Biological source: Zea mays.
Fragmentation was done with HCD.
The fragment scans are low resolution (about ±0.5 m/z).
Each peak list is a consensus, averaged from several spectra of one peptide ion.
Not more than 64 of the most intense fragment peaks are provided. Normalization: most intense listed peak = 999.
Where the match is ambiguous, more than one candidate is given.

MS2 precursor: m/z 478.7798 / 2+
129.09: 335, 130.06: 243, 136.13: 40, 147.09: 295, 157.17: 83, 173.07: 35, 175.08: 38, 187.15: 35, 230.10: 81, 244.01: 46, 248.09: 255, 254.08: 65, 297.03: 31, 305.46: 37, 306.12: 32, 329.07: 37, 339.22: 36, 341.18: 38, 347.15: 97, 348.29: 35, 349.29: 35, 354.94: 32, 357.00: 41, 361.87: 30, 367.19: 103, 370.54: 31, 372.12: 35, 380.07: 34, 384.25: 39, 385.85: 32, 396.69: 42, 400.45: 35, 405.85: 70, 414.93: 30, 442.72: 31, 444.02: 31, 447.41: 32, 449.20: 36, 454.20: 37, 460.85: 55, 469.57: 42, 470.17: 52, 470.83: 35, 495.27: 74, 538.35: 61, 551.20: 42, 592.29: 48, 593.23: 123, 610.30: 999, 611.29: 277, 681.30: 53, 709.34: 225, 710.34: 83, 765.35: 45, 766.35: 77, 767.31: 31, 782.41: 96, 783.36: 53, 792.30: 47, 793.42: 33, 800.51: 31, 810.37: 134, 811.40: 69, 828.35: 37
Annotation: y1 = 147.09; y2 = 248.09; y3 = 347.15; b2 = 254.08; b3 = 367.19; b4 = 495.27; b5 = 610.30; b6 = 709.34; b7 = 810.37; y2-H2O = 230.10; b5-H2O = 592.29; b5-NH3 = 593.23; b7-H2O = 792.30; a1 = 129.09; a3 = 339.22; y7-H2O or a7 = 782.41; b5 isotope = 611.29; b6 isotope = 710.34; b7 isotope = 811.40
Candidate: RPIQDVTK
Conf.: 99%
Competing matches: -
Modifications: none
Elemental formula: C41H73N13O13
Theoretical neutral mass: 955.5451 Da
Explained intensity: 63%
Order not fixed by the main ion series: R1-P2